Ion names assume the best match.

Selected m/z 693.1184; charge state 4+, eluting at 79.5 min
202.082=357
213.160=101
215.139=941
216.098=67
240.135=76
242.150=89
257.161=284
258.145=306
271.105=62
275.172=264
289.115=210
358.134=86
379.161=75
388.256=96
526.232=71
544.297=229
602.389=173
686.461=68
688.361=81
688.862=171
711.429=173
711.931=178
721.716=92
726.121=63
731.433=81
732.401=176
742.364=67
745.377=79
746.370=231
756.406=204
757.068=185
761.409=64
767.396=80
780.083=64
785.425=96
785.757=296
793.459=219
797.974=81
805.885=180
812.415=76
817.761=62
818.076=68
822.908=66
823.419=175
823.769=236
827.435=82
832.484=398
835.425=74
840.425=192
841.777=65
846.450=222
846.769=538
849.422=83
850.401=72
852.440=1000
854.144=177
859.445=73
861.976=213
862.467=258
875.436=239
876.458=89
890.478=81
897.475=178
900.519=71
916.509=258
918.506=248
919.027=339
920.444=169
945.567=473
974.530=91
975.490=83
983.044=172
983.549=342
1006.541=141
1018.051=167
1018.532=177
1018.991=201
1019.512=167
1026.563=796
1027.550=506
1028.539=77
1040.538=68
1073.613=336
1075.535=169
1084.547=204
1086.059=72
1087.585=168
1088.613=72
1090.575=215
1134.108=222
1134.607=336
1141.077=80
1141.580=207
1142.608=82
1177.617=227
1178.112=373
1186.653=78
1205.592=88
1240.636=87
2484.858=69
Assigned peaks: 275.172 (y2 +QK) | 388.256 (y3 +I) | 602.389 (y5 +TL) | 731.433 (y6 +E) | 832.484 (y7 +T) | 945.567 (y8 +L) | 1073.613 (y9 +Q) | 861.976 (y14^2) | 918.506 (y15^2 +L) | 983.044 (y16^2 +E) | 1026.563 (y17^2 +S) | 1090.575 (y18^2 +Q) | 1134.108 (y19^2 +S) | 756.406 (y19^3) | 1177.617 (y20^2 +S) | 785.425 (y20^3) | 823.419 (y21^3 +N) | 852.440 (y22^3 +S) | 215.139 (b2 +TL) | 1084.547 (b19^2) | 257.161 (y2-H2O) | 258.145 (y2-NH3) | 974.530 (y16-NH3^2) | 1018.051 (y17-NH3^2) | 1075.535 (b19-H2O^2) | 688.862 (precursor-NH3^4) | 271.105 (internal SNS-H2O) | 289.115 (internal SNS) | 983.549 (y16^2+i) | 1134.607 (y19^2+i) | 1178.112 (y20^2+i)
Likeliest peptide: TLSNSSQSELENRLHQLTETLIQK (prob. 0.99)
Formula: C116H197N35O43 | Monoisotopic mass: 2768.4305 Da | Explained intensity: 48% | Bonds covered: 16 of 23 | Protein's organism: Homo sapiens | Precursor neutral mass: 2768.444 Da

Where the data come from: Species sampled: Homo sapiens. Experimental condition: strain: U2OS; treatment: hydroxyurea; time: 24 h; extract: His10-SUMO-2 conjugate purification (denaturing). Protein digestion was performed with trypsin. Peptides were fragmented with HCD.